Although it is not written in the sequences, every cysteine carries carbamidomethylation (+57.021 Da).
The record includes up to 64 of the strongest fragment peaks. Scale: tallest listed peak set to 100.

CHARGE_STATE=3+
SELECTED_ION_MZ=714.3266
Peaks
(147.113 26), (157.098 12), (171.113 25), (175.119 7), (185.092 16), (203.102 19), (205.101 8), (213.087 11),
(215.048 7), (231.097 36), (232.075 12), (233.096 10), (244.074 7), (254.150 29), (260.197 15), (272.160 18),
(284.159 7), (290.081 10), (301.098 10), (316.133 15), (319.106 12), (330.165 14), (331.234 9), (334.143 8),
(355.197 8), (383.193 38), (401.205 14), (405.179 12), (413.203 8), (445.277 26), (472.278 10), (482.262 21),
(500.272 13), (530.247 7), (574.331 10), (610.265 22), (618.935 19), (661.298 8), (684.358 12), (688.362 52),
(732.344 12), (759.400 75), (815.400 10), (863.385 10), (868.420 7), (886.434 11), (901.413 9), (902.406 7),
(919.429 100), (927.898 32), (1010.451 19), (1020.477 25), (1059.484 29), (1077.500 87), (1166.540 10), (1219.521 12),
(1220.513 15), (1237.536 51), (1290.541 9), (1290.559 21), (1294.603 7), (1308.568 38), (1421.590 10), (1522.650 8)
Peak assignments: [(147.11, "y1 +K"), (260.20, "y2 +I"), (331.23, "y3 +A"), (445.28, "y4 +N"), (688.36, "y6 +NE"), (759.40, "y7 +A"), (919.43, "y8 +C"), (1020.48, "y9 +T"), (1077.50, "y10 +G"), (1237.54, "y11 +C"), (1308.57, "y12 +A"), (171.11, "b2 +GL"), (272.16, "b3 +T"), (401.21, "b4 +E"), (500.27, "b5 +V"), (901.41, "y8-H2O"), (902.41, "y8-NH3"), (1059.48, "y10-H2O"), (530.25, "y10-H2O 2+"), (1219.52, "y11-H2O"), (1220.51, "y11-NH3"), (610.27, "y11-H2O 2+"), (1290.56, "y12-H2O"), (1421.59, "y13-H2O"), (1522.65, "y14-H2O"), (254.15, "b3-H2O"), (383.19, "b4-H2O"), (482.26, "b5-H2O"), (684.36, "b7-H2O"), (815.40, "b8-H2O"), (886.43, "b9-H2O"), (472.28, "a5"), (185.09, "internal TT-H2O"), (203.10, "internal TT"), (205.10, "internal TM-CO"), (213.09, "internal TE-H2O"), (231.10, "internal TE"), (232.08, "internal AC"), (233.10, "internal TM"), (301.10, "internal CGT-H2O"), (316.13, "internal TTM-H2O"), (319.11, "internal CGT"), (330.17, "internal TEV"), (334.14, "internal TTM"), (405.18, "internal TTMA")]
Putative peptide: GLTEVTTMACGTCANENAIK
Match probability: 99%
Calculated monoisotopic mass: 2139.9599 Da; Bond coverage: 15 of 19; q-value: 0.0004; Taxon: Nematostella vectensis; Neutral mass: 2139.958 Da; Order not fixed by the main ion series: G1-L2, T6-M8, N15-E16

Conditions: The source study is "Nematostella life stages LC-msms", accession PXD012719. Taxon: Nematostella vectensis. The proteins were cleaved with trypsin. Data acquired on Q Exactive. These are deconvoluted peaks, so an ion of higher charge, the precursor included, can appear at its 1+ m/z.